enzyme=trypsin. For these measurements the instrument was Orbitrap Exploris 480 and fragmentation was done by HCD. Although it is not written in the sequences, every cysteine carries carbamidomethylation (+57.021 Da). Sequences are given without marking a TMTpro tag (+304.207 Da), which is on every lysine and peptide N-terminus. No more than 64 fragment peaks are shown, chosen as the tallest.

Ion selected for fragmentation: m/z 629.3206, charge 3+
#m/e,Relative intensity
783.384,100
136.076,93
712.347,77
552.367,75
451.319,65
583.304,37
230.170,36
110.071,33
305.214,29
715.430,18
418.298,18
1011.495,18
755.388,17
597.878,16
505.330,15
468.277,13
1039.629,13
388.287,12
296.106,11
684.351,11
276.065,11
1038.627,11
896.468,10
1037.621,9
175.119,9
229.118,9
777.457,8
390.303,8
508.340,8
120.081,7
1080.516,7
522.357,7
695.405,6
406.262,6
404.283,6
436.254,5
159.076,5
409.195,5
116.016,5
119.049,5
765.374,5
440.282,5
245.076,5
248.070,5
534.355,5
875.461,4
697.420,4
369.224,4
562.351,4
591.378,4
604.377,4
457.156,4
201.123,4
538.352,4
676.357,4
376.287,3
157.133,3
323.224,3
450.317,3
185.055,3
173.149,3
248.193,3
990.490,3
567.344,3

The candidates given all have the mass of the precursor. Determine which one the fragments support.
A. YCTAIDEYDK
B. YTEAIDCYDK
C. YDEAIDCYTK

It's C: YDEAIDCYTK.

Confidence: confident, 99%
Assigned peaks:
136.08 → imm(Y)
201.12 → int(ID-CO)
229.12 → int(ID)
245.08 → int(DE)
248.07 → int(DC-CO)
276.07 → int(DC)
305.21 → intact tag
440.28 → a1
451.32 → y1
468.28 → b1
534.36 → y2-H2O
552.37 → y2
583.30 → b2
684.35 → a3
697.42 → y3-H2O
712.35 → b3
715.43 → y3
755.39 → a4
765.37 → b4-H2O
783.38 → b4
875.46 → y4
896.47 → b5
990.49 → y5
1011.50 → b6